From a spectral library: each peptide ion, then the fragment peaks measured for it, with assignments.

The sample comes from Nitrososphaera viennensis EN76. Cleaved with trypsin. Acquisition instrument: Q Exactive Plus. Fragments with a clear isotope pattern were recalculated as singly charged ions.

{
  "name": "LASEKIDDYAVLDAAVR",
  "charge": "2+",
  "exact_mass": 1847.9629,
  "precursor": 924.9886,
  "msms": [[129.1023,49],[132.1232,2],[147.1116,3],[152.3767,2],[157.1337,4,"a(2)"],[171.1125,2,"int. AV"],[175.1192,13,"y(1)"],[185.1287,11,"b(2)"],[189.0877,2,"int. SE-CO"],[202.1148,1],[217.0809,1,"int. SE"],[240.1339,14,"int. EK-H2O"],[254.1495,3,"b(3)-H2O"],[258.1468,2,"int. EK"],[272.1604,10,"b(3)"],[327.1654,4,"int. SEK-H2O"],[342.9814,2],[345.1766,10,"int. SEK"],[345.2246,4,"y(3)"],[355.1982,2],[373.2076,3,"a(4)"],[383.1913,17,"b(4)-H2O"],[401.2053,16,"b(4)"],[416.2619,32,"y(4)"],[458.2586,4,"int. SEKI"],[529.2980,13,"b(5)"],[531.2861,2,"y(5)"],[624.3698,2,"b(6)-H2O"],[642.3801,22,"b(6)"],[644.3723,15,"y(6)"],[703.8817,11],[743.4341,13],[746.1492,2],[757.4104,5,"b(7)"],[814.4797,20,"y(8)"],[869.5355,3],[872.4358,4,"b(8)"],[916.4838,2,"prec-NH3++"],[977.5443,25,"y(9)"],[1092.5707,25,"y(10)"],[1207.5969,100,"y(11)"],[1320.6825,76,"y(12)"],[1368.8018,6],[1448.7720,24,"y(13)"],[1664.8531,10,"y(15)"],[1848.9680,88,"prec"]]
}
ID confidence: confident